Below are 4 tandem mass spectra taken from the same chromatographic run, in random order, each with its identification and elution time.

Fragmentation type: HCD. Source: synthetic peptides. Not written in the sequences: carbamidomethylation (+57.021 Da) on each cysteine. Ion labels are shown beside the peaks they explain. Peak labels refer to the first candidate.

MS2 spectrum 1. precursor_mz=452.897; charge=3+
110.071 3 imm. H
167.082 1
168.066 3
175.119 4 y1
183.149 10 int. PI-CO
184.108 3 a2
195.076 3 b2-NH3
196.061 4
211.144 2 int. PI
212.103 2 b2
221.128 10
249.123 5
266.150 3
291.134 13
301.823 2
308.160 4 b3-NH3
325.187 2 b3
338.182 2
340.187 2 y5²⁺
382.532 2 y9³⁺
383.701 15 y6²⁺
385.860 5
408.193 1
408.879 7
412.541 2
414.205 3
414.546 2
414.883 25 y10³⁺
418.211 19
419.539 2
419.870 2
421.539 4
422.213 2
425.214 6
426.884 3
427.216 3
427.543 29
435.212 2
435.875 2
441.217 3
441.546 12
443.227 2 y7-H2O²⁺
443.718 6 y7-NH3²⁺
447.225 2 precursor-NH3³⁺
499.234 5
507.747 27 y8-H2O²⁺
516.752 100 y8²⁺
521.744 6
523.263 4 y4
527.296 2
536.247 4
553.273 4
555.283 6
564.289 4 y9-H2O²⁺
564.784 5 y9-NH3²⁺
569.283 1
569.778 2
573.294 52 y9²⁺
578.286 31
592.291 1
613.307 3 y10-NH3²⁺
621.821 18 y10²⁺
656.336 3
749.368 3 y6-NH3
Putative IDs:
- NPIEHSRFNSR 0.99
Recorded at 15.1 min

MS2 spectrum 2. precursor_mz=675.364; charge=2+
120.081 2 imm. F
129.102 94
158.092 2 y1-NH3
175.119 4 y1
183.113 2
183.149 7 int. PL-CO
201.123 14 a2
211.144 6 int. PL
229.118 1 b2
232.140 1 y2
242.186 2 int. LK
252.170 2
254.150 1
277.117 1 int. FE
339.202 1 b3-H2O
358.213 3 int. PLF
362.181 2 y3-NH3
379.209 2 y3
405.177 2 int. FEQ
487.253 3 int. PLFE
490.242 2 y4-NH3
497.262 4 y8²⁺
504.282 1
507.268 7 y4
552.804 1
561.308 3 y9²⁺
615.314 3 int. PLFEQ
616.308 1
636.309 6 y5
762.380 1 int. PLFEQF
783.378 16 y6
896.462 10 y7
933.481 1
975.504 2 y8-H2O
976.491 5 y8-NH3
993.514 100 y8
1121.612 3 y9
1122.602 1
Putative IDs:
- DLKPLFEQFGR 0.99
Recorded at 45.2 min

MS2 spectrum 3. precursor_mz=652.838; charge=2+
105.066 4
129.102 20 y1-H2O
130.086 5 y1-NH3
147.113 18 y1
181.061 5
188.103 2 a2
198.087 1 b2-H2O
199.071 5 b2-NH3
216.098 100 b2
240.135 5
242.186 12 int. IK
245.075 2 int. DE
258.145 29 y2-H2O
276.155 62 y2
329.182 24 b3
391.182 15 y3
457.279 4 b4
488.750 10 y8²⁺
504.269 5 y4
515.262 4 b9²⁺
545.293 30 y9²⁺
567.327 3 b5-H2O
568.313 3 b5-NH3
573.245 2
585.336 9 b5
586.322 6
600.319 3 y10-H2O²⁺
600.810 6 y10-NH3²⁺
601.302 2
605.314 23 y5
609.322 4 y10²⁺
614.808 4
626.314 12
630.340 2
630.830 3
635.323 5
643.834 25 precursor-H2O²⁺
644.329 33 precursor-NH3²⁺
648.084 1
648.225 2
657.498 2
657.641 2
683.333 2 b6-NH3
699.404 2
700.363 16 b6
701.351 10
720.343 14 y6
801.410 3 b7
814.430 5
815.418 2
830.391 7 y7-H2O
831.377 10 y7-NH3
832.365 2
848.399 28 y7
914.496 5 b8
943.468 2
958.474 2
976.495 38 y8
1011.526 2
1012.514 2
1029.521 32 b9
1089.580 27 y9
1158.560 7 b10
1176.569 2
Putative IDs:
- SQIKQDTLDEK 0.99
Recorded at 16.1 min

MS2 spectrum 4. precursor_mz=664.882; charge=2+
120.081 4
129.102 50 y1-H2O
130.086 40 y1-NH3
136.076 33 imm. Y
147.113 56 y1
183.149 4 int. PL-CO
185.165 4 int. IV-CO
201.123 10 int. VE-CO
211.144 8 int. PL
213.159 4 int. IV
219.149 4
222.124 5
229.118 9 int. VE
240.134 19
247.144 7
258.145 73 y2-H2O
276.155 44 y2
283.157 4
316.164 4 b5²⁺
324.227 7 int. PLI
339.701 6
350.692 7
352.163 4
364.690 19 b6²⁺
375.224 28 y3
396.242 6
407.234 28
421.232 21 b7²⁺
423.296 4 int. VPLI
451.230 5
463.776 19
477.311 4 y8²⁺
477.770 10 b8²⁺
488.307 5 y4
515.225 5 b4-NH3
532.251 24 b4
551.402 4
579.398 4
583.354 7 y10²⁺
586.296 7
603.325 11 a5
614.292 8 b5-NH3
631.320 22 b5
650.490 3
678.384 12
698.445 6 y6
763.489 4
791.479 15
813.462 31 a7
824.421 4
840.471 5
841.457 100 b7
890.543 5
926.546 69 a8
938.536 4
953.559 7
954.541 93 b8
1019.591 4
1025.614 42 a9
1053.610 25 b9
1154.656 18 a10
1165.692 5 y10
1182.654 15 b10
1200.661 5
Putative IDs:
- YPDRVPLIVEK 0.99
Recorded at 34.2 min